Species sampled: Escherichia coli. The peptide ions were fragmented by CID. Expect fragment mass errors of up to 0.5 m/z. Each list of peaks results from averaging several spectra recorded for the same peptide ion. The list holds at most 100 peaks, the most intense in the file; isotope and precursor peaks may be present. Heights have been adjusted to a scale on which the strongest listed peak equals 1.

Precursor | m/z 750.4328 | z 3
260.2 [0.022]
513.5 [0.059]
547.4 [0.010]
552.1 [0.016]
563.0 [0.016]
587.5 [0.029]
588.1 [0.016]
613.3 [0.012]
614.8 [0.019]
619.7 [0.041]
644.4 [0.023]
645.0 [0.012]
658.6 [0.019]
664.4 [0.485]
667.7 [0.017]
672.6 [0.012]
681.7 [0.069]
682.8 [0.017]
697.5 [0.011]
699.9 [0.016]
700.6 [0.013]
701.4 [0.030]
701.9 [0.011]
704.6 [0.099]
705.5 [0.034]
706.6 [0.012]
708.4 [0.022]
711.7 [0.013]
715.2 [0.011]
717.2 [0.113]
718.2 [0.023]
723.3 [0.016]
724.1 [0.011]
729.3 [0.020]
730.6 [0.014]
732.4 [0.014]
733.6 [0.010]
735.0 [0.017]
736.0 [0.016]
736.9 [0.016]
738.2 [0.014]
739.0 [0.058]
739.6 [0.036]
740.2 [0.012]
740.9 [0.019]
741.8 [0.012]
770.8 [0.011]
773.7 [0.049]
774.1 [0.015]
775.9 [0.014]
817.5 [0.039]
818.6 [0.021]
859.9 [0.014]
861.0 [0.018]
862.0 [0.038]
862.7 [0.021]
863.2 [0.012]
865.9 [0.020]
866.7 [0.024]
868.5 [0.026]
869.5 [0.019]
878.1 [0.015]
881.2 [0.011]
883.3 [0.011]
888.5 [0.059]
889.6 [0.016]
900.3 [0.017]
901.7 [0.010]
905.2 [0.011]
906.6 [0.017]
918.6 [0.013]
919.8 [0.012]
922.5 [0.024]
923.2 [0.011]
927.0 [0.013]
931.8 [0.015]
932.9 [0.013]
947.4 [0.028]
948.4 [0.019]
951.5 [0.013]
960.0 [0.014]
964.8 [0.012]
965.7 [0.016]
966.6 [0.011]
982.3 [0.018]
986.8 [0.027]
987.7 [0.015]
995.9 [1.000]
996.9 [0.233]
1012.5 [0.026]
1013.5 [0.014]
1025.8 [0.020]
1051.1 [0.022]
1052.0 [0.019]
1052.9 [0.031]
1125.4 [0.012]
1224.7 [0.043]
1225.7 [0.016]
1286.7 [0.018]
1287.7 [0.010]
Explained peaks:
260.2  y2
513.5  y9++
664.4  y18+++ or b18+++
704.6  y6
705.5  y6 M+1
717.2  b13++
773.7  b14++
817.5  y7
818.6  y7 M+1
862.0  y15++
888.5  y8
889.6  y8 M+1
995.9  y18++ or b18++
1012.5  b9
1013.5  b9 M+1
1224.7  b11
1225.7  b11 M+1
Sequence: MQPGITLRDLVHAIPLYAIK
Reliability: 99%
Runners-up: none found
Mods: none | Elemental formula: C104H173N27O26S | Theoretical neutral mass: 2248.2766 Da | Intensity explained: 56% | Bond coverage: 7 of 19 | Protein match: Aconitate hydratase B (acnB, P36683) | Residues whose order the peaks leave open: M1-I5, T6-D9, L10-V11, P15-A18, I19-K20